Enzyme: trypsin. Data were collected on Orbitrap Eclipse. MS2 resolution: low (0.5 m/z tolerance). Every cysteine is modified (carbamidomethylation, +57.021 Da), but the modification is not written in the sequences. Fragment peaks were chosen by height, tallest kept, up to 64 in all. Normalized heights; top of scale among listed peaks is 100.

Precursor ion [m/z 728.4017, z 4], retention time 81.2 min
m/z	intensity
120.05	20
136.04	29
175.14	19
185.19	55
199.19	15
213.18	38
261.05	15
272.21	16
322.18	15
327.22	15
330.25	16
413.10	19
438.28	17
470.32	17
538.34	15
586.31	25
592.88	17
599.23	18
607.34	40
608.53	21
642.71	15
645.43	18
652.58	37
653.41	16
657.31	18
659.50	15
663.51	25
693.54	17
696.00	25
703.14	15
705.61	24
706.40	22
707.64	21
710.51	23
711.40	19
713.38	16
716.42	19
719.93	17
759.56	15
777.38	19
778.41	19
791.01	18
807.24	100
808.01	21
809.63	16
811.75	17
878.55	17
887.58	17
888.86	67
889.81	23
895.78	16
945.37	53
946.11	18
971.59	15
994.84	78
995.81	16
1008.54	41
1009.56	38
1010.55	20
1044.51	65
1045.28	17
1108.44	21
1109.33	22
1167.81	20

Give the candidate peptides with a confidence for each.
LVESGPIQVVIYPIVHGNAETVSHVPR 0.99

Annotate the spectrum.
y1 175.14 | y2 272.21 | y10 1109.33 | y12^2 652.58 | y15^3 538.34 | y16^2 888.86 | y17^2 945.37 | y18^2 994.84 | y18^3 663.51 | y19^2 1044.51 | b2 213.18 | a2 185.19 | y15^2 or b8-NH3 807.24 | imm. Y 136.04

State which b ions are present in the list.
b2.